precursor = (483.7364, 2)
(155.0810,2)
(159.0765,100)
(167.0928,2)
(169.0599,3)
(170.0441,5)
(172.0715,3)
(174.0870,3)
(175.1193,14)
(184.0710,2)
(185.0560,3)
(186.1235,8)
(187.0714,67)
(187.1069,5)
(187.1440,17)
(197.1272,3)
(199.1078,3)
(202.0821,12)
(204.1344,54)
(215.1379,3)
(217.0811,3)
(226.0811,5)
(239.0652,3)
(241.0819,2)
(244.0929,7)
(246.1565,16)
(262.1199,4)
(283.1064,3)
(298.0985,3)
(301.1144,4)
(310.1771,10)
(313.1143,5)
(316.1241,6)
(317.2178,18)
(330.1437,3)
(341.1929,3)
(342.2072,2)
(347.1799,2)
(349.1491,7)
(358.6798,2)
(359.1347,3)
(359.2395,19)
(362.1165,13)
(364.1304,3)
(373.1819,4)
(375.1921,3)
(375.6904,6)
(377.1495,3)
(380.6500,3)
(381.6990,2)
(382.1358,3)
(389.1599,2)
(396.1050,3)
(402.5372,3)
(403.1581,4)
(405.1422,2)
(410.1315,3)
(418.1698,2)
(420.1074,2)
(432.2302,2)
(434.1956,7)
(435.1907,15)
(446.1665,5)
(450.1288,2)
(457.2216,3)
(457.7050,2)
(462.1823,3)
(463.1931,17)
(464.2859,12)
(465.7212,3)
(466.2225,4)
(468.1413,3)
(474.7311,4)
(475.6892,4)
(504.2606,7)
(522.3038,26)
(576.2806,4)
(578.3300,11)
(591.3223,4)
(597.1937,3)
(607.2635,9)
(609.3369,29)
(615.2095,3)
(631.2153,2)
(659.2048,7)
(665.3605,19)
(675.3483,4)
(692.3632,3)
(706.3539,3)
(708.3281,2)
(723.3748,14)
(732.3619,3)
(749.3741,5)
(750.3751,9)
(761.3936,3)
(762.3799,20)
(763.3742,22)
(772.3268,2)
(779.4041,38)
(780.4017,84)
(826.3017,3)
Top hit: GEGNSYLAR [confident]
Modified residues: none; Elemental formula: C40H63N13O15; Calculated monoisotopic mass: 965.4567 Da; Share of listed intensity explained: 48%; Cleavages seen: 7 of 8; Taxon: Aquifex aeolicus; Order not shown by the fragments: G1-E2
Ion assignments: 175.12 -> y1, 246.16 -> y2, 359.24 -> y3, 522.30 -> y4, 609.34 -> y5, 723.37 -> y6, 780.40 -> y7, 187.07 -> b2, 244.09 -> b3, 591.32 -> y5-H2O, 706.35 -> y6-NH3, 763.37 -> y7-NH3, 381.70 -> y7-H2O++, 169.06 -> b2-H2O, 226.08 -> b3-H2O, 159.08 -> a2, 474.73 -> prec-H2O++, 172.07 -> int(GN), 174.09 -> int(NS-CO), 184.07 -> int(NS-H2O), 202.08 -> int(NS), 283.11 -> int(EGN-H2O), 301.11 -> int(EGN)

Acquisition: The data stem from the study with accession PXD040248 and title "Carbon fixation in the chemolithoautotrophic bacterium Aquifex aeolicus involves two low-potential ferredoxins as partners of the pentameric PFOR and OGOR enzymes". The analysed material came from Aquifex aeolicus. Sample details: strain: VF5; material: cells; medium: SME mineral medium with thiosulfate under H2/CO2; time: late exponential phase; extract: total protein extract (5% SDS), S-Trap digestion. Proteins were proteolysed with trypsin. Fragmentation: HCD; instrument: Q Exactive.